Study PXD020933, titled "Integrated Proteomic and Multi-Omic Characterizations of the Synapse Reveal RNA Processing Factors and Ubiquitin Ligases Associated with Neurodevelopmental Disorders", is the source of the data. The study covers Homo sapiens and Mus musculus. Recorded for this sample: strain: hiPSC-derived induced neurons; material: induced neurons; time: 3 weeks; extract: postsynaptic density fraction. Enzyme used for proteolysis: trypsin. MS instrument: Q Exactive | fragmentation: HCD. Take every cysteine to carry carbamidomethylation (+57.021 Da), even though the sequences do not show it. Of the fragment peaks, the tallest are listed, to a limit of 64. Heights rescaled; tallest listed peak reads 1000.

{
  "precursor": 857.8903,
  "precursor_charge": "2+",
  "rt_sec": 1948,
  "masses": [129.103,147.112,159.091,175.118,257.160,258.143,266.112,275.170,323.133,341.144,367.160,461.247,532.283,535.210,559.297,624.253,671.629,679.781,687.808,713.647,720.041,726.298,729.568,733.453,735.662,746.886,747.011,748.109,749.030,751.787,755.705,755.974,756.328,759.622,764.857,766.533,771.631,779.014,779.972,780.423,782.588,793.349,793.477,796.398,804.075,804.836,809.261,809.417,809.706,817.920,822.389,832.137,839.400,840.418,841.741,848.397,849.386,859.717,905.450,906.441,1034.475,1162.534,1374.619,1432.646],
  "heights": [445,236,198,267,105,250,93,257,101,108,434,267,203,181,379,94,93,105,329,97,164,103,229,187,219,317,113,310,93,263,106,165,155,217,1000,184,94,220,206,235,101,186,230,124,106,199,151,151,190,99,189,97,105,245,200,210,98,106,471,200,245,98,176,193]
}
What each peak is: 147.112 = y1, 275.170 = y2, 461.247 = y3, 532.283 = y4, 905.450 = y8, 1034.475 = y9, 1162.534 = y10, 1374.619 = y12, 687.808 = y12²⁺, 764.857 = y14²⁺, 793.349 = y15²⁺, 341.144 = b4, 129.103 = y1-H2O, 257.160 = y2-H2O, 258.143 = y2-NH3, 756.328 = y14-NH3²⁺, 266.112 = b3-H2O, 323.133 = b4-H2O, 535.210 = b6-H2O, 367.160 = internal-PGPD, 159.091 = imm. W
Ranking:
#1 EGPGPDQEGSTQAWQK, 0.99
PTMs: none | Theoretical neutral mass: 1713.7594 Da | Precursor error: +3.8 ppm | Backbone bonds with an ion: 10 of 15 | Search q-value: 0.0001 | Organism: Homo sapiens | Residues whose order the peaks leave open: P3-G4, P5-D6, G9-Q12